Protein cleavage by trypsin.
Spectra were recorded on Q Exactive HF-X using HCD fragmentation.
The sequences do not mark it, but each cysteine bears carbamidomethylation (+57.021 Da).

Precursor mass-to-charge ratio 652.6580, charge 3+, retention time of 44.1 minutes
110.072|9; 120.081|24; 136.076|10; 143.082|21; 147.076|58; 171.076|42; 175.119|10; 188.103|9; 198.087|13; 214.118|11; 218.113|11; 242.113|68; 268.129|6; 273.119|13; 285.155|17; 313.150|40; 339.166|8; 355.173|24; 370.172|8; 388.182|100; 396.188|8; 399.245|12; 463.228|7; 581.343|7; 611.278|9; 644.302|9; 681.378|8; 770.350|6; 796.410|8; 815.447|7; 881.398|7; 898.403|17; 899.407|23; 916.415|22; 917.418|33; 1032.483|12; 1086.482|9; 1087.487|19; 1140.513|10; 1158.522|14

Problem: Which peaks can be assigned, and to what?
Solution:
imm. H	110.072
imm. Y	136.076
y1	147.076
y2	218.113
y3	355.173
b2	399.245
b7^2+	463.228
y5	581.343
b5	681.378
y14-H2O^2+	770.350
b6	796.410
y7	815.447

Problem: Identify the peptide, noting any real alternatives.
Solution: RK(+114.04)PGQDETDYALIHAQ
ID confidence: 99%

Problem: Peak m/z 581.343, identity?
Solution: Identity of m/z 581.343: y5 - the last 5 residues (LIHAQ), charge 1+.

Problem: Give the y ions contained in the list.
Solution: y1, y2, y3, y5 and y7.

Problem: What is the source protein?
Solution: Uncharacterized protein (A0A0F7SW48), residues 72 to 87.